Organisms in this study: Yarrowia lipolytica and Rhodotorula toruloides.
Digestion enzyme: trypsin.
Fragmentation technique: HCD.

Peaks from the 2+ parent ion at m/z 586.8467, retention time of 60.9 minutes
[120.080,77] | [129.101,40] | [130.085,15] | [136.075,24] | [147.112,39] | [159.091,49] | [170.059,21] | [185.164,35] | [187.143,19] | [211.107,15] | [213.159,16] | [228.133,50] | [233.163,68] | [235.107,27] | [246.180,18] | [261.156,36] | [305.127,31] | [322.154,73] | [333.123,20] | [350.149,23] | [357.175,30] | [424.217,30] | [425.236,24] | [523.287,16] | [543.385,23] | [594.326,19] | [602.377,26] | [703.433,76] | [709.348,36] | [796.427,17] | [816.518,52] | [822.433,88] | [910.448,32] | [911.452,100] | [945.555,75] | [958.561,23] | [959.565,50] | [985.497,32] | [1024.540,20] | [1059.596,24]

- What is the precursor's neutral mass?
  That works out to 1171.679 Da: (m/z − 1.00728) × 2.

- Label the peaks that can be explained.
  [(147.112, "y1+"), (602.377, "y5+"), (703.433, "y6+"), (816.518, "y7+"), (945.555, "y8+"), (1059.596, "y9+"), (228.133, "b2+"), (357.175, "b3+"), (129.101, "y1-H2O+"), (130.085, "y1-NH3+"), (211.107, "b2-NH3+")]

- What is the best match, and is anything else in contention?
  LNELTTLIQK (confidence 99%)

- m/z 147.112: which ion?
  m/z 147.112 is due to y1+, that is, the last residue (K), charge 1+.

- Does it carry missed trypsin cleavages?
  Missed sites: 0.

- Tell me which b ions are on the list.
  b2 and b3.

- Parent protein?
  Myosin 5 (FGENESH: predicted gene_17.57, A0A0K3CQS6, Rhodotorula toruloides), residues 867 to 876 (shared; other genes: 2).